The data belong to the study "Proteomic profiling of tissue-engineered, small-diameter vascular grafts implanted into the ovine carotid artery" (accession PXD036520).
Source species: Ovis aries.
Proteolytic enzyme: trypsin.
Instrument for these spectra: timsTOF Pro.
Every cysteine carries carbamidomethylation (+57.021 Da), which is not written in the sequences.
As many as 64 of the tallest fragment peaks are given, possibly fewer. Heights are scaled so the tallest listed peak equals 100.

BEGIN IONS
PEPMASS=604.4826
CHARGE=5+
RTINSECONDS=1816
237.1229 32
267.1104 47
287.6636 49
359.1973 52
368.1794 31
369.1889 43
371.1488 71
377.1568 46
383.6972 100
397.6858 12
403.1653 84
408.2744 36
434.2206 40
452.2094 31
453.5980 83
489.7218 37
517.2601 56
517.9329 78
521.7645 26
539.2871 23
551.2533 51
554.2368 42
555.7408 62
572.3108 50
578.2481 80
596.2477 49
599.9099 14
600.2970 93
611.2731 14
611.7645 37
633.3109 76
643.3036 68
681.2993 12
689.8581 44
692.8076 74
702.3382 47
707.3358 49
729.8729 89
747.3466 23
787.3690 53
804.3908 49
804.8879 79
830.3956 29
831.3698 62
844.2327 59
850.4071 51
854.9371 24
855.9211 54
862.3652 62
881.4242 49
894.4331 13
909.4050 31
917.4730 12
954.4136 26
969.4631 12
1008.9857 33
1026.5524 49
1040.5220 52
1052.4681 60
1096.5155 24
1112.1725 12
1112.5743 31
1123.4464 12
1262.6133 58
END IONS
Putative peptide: SSWQRGDTYACVVMHEALHNHYTQK
Certainty: 90%
Mass error: +3.5 ppm | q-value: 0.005 | Precursor neutral mass: 3017.377 Da | Order not shown by the fragments: S1-G6, D7-Y9, A10-V12, V13-E16, L18-H21, Y22-K25
Identified fragments:
804.8879: y13^2+ iso1
359.1973: y3-NH3
1040.5220: y8
804.3908: y13^2+
702.3382: b6
954.4136: b16^2+
539.2871: y4
969.4631: y16^2+